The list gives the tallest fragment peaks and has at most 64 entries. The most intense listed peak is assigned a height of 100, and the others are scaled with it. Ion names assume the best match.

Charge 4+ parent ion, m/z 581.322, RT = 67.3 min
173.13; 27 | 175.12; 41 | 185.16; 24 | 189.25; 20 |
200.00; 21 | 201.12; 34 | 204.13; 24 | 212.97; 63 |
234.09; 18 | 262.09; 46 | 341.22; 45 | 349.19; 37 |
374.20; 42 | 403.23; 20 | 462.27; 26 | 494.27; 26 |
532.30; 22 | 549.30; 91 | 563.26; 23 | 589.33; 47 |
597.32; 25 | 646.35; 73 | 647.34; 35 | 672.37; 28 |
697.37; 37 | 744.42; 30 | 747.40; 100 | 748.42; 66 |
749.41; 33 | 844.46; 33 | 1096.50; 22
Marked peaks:
* 747.40 = y9
* 646.35 = y8
* 589.33 = y7
* 262.09 = b2
* 374.20 = y9²⁺
* 204.13 = y2
* 532.30 = y6
* 234.09 = a2
Best match: SC[Propionamide]LAAGLLQHQVAIVTGGGTGIGK
Probability correct: 90%
Molecular formula: C100H172N30O31S
Monoisotopic mass: 2321.2526 Da
Bonds covered: 6 of 23
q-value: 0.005
Precursor neutral mass: 2321.259 Da

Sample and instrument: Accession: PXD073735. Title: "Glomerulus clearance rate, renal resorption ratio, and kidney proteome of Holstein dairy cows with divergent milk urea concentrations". The sample material stems from Bos taurus. Protein cleavage by trypsin. The instrument was Q Exactive HF.